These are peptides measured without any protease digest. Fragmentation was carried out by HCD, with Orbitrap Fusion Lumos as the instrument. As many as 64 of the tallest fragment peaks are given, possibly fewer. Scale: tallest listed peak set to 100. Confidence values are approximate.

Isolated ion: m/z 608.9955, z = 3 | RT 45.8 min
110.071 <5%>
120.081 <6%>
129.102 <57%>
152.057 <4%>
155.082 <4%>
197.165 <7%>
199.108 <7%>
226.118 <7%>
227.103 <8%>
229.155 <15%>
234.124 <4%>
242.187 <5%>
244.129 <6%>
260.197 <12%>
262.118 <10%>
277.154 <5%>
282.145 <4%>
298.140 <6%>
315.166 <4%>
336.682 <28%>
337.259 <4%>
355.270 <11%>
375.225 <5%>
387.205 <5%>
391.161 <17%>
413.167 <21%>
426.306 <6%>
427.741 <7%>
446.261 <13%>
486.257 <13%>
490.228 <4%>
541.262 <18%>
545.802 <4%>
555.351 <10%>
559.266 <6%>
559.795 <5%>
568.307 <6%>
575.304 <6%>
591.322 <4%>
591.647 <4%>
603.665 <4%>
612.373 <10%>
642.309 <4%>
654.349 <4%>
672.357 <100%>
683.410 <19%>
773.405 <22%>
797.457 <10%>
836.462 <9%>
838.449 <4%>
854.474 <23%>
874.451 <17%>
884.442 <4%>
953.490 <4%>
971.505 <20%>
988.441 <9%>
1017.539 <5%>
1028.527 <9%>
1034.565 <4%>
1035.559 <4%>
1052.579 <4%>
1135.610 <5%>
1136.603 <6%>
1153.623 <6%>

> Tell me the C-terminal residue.
Residue: leucine or isoleucine (L/I).

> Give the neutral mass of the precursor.
Take the m/z, subtract 1.00728, multiply what remains by 3, and you get 1823.965 Da.

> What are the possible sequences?
KIIAEGANGPTTPEADKI
Match confidence: high, 99%

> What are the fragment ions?
155.082 = int. GP, 199.108 = int. PT, 227.103 = int. PE, 242.187 = b2, 244.129 = int. DK, 260.197 = y2, 298.140 = int. PEA, 315.166 = int. ADK, 336.682 = y6++, 337.259 = b3-H2O, 355.270 = b3, 375.225 = y3, 387.205 = y7++, 413.167 = int. PEAD, 426.306 = b4, 427.741 = b9++, 446.261 = y4, 486.257 = y9++, 541.262 = int. PEADK, 555.351 = b5, 568.307 = b12-H2O++, 575.304 = y5, 612.373 = b6, 654.349 = y6-H2O, 672.357 = y6, 683.410 = b7, 773.405 = y7, 797.457 = b8, 836.462 = b9-H2O, 854.474 = b9, 874.451 = y8, 953.490 = y9-H2O, 971.505 = y9, 1028.527 = y10, 1034.565 = b11-H2O, 1035.559 = b11-H2O isotope, 1052.579 = b11, 1135.610 = b12-H2O, 1136.603 = b12-NH3, 1153.623 = b12

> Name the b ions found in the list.
b2, b3, b4, b5, b6, b7, b8, b9, b11 and b12.

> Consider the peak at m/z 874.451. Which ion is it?
m/z 874.451 is due to y8, that is, the last 8 residues (TTPEADKI), charge 1+.

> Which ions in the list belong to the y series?
y2, y3, y4, y5, y6, y7, y8, y9 and y10.